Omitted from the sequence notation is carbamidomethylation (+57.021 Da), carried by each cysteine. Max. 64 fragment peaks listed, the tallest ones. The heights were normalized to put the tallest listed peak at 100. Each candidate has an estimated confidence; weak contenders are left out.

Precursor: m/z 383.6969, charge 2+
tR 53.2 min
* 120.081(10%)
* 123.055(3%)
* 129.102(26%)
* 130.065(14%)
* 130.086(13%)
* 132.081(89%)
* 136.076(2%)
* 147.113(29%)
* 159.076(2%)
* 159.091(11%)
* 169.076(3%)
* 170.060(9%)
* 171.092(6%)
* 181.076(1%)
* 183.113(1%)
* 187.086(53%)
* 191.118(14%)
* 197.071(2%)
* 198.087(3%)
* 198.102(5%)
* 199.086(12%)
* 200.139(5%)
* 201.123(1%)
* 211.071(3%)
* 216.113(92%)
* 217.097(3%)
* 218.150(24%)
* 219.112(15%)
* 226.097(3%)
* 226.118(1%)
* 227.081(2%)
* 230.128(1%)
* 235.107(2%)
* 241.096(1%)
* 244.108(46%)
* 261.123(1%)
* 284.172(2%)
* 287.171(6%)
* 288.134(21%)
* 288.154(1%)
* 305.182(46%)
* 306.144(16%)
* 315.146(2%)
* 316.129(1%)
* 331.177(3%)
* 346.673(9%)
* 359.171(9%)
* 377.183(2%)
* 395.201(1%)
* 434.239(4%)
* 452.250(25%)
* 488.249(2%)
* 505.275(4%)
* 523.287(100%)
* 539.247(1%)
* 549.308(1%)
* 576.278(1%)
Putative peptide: GWAFSAK
Estimated confidence: 0.99
Modified residues: none
Precursor error: -2.3 ppm
Cleavages seen: 5 of 6
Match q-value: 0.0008
From protein: Protein PRRC2C-like (LOC113493000, A0A7E5VE28)
Location: 620-626
Neutral mass: 765.379 Da
Matched peaks: {"Imm-F": 120.081, "y1-H2O": 129.102, "y1-NH3": 130.086, "y1": 147.113, "int(SA)": 159.076, "Imm-W": 159.091, "int(AF-CO)": 191.118, "y2-H2O": 200.139, "y2-NH3": 201.123, "a2": 216.113, "int(FS-H2O)": 217.097, "y2": 218.150, "int(AF)": 219.112, "b2-H2O": 226.097, "int(FS)": 235.107, "b2": 244.108, "y3-H2O": 287.171, "int(AFS-H2O)": 288.134, "y3-NH3": 288.154, "y3": 305.182, "int(AFS)": 306.144, "b3": 315.146, "y6-NH3++": 346.673, "int(AFSA)": 377.183, "y4-H2O": 434.239, "y4": 452.250, "y5-H2O": 505.275, "y5": 523.287}

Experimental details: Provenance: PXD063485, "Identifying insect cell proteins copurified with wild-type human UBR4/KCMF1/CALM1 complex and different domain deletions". Sample source (organism): Trichoplusia ni. The sample: strain: High Five cells; material: purified recombinant human UBR4/KCMF1/CALM1 complex with copurified insect proteins; extract: HisTrap affinity and size-exclusion purification. Protein cleavage by trypsin. Data were collected with HCD fragmentation on Orbitrap Exploris 480.